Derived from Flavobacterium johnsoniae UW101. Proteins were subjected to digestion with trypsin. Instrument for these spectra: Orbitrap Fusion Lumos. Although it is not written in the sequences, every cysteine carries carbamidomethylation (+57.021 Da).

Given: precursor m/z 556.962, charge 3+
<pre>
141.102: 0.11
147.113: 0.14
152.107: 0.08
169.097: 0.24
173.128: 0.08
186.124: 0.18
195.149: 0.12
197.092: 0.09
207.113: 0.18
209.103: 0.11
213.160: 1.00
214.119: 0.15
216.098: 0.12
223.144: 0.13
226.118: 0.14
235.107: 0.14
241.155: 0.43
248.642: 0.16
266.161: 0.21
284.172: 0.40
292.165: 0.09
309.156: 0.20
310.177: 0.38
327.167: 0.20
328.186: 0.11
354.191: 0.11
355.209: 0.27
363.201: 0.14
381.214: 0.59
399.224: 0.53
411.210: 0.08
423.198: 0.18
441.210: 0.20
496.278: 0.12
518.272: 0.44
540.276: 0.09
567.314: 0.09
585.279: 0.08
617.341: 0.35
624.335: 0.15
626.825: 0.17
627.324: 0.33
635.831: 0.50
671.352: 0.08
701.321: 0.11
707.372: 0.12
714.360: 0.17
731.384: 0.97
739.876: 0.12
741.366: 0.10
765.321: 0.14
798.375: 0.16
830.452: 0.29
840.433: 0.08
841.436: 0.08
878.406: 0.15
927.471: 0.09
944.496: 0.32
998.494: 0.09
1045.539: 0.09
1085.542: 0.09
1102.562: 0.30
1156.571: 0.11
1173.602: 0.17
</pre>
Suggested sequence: (+26)-LTSAPAGTNVNVYAHK (90%)
Calculated monoisotopic mass: 1667.8631 Da; Explained intensity: 82%; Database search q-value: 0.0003; Protein match: PKD domain containing protein (Fjoh_0604, A5FMD4); Protein positions: 740-755; Residues the ladder does not order: L1-T2
Ion assignments: 147.113 y1 | 284.172 y2 | 355.209 y3 | 518.272 y4 | 617.341 y5 | 731.384 y6 | 830.452 y7 | 944.496 y8 | 1045.539 y9 | 1102.562 y10 | 1173.602 y11 | 635.831 y12^2 | 671.352 y13^2 | 241.155 b2 | 328.186 b3 | 399.224 b4 | 496.278 b5 | 567.314 b6 | 624.335 b7 | 266.161 y2-H2O | 714.360 y6-NH3 | 927.471 y8-NH3 | 1085.542 y10-NH3 | 1156.571 y11-NH3 | 626.825 y12-H2O^2 | 627.324 y12-NH3^2 | 223.144 b2-H2O | 310.177 b3-H2O | 381.214 b4-H2O | 707.372 b8-H2O | 213.160 a2 | 141.102 int(AP-CO) | 169.097 int(AP) | 186.124 int(NV-CO) | 207.113 int(YA-CO) | 209.103 int(AH) | 214.119 int(NV) | 216.098 int(TN) | 226.118 int(PAG) | 235.107 int(YA) | 327.167 int(SAPA) | 441.210 int(PAGTN) | 540.276 int(PAGTNV)